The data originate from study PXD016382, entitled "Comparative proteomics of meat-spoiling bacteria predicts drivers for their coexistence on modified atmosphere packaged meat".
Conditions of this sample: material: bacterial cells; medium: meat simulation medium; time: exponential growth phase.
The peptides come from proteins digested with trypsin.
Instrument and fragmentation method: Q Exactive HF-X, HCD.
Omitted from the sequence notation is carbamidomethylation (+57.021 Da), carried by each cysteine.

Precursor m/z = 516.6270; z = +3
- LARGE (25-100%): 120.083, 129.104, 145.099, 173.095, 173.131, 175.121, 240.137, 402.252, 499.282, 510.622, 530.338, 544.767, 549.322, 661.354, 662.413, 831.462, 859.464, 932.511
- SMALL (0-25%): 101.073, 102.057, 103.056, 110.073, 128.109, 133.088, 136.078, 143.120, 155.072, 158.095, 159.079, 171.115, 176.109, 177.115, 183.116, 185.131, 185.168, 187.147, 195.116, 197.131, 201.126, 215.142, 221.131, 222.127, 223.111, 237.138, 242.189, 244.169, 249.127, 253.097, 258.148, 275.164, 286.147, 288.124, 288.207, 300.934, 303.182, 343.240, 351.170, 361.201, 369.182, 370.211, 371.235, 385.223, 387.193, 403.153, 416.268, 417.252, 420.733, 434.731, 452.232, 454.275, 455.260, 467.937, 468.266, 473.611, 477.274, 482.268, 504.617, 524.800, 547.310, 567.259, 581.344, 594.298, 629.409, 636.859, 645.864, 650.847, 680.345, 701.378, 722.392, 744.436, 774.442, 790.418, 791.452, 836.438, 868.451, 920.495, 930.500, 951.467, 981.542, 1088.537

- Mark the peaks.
  102.057 = a1; 120.083 = immonium F; 158.095 = y1-17; 175.121 = y1; 240.137 = b2-18; 258.148 = b2; 275.164 = y4^2; 288.207 = y2; 369.182 = b3-18; 370.211 = b6-18^2; 385.223 = y3-17; 387.193 = b3; 402.252 = y3; 434.731 = b7-18^2; 473.611 = y11^3; 482.268 = b4-18; 510.622 = p-18^3; 524.800 = y8^2; 549.322 = y4; 581.344 = y9^2; 636.859 = y10-18^2; 645.864 = y10^2; 662.413 = y5; 791.452 = y6; 868.451 = b7-18; 920.495 = y7; 981.542 = b8-18

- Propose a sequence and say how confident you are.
  EKELKEELFNLR
Est. probability: 0.99
Probably mixed in: VTGLNMLQR (2+), giving 201.126 = b2; 303.182 = y2; 371.235 = b4; 416.268 = y3; 547.310 = y4; 661.354 = y5; 774.442 = y6; 831.462 = y7; 932.511 = y8